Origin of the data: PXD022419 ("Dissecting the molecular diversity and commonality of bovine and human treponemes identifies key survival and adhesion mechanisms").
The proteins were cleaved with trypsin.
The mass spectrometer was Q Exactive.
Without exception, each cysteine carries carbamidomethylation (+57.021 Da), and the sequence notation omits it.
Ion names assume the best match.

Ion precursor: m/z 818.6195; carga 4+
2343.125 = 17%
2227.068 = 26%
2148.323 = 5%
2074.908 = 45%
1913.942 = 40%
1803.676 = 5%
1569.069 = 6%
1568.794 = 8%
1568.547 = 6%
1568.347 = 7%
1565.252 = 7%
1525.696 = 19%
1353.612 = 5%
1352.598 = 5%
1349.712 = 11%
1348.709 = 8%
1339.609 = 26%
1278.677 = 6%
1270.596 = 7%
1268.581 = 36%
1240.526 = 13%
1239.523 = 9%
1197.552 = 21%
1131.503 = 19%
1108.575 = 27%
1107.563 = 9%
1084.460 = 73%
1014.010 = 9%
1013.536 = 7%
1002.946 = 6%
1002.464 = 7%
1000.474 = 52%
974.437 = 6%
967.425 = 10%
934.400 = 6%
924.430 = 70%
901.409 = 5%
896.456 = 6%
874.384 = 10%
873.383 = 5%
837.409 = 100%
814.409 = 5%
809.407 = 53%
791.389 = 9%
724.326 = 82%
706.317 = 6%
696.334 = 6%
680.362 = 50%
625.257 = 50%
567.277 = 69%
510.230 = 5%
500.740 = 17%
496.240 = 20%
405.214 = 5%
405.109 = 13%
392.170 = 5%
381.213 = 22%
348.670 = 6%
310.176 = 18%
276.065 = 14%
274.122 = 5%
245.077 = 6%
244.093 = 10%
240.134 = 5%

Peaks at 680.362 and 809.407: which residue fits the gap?
A gap of 129.045 fits glutamate (E), residue mass 129.043.

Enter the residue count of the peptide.
It has 27 residues.

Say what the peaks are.
y(2) 310.176
y(3) 381.213
y(4) 496.240
y(5) 567.277
y(6) 680.362
y(7) 809.407
y(8) 924.430
y(9) 1084.460
y(10) 1197.552
y(11) 1268.581
y(12) 1339.609
y(13) 1525.696
b(4) 510.230
b(5) 625.257
b(6) 724.326
b(7) 837.409
b(8) 1000.474
b(8)²⁺ 500.740
b(17) 2074.908
y(7)-H2O 791.389
b(6)-H2O 706.317
a(6) 696.334
NE internal 244.093
DE internal 245.077
LC internal 274.122
CD internal 276.065
CDE internal 405.109

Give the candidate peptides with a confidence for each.
KDEHDVIYMNEDEKWAALCDEIADAYK, 0.99

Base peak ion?
m/z 837.409 is b(7): the first 7 residues (KDEHDVI), charge 1+.